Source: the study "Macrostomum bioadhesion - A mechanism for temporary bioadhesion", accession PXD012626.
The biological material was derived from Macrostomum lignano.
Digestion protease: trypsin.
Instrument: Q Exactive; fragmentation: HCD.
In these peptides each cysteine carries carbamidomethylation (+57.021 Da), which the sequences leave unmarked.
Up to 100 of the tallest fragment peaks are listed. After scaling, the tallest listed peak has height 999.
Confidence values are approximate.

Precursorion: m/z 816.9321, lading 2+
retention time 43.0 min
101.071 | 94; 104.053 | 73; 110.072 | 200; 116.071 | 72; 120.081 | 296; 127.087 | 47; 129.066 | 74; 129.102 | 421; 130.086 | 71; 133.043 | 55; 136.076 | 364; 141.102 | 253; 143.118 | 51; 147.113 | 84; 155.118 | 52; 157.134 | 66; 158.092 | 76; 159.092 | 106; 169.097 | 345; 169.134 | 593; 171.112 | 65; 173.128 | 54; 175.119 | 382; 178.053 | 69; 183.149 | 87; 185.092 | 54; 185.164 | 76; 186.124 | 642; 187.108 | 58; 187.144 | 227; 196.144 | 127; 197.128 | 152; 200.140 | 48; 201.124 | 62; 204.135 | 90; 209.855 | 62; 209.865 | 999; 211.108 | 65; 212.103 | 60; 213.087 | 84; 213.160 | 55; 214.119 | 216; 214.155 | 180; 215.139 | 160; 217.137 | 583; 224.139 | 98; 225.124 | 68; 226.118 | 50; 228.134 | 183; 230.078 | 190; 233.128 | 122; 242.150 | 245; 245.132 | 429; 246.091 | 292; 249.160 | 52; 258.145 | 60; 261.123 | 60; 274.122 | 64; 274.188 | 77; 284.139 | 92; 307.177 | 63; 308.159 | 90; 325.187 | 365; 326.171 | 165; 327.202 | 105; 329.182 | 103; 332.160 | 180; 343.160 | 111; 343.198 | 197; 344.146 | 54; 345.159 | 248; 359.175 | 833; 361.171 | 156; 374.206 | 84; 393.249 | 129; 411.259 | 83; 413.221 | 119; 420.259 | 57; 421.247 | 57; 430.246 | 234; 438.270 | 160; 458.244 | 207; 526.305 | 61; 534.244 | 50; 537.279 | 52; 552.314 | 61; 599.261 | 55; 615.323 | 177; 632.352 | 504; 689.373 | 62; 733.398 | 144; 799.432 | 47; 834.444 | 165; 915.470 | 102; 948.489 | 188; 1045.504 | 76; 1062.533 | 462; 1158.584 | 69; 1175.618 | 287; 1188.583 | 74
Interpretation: LMNVLNNTTPNFVR, 0.99
Modifications: none; Molecular formula: C71H117N21O21S; Calculated monoisotopic mass: 1631.8454 Da; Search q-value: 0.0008; Neutral mass: 1631.850 Da
Annotated peaks:
| m/z | ion |
|---|---|
| 104.05 | immonium M |
| 120.08 | immonium F |
| 158.09 | y_1-NH3 |
| 175.12 | y_1 |
| 217.14 | a_2 |
| 245.13 | b_2 |
| 274.19 | y_2 |
| 327.20 | internal NVL |
| 345.16 | internal MNV |
| 359.18 | b_3 |
| 430.25 | a_4 |
| 458.24 | b_4 |
| 615.32 | y_5-NH3 |
| 632.35 | y_5 |
| 733.40 | y_6 |
| 834.44 | y_7 |
| 948.49 | y_8 |
| 1045.50 | y_9-NH3 |
| 1062.53 | y_9 |
| 1158.58 | y_10-NH3 |
| 1175.62 | y_10 |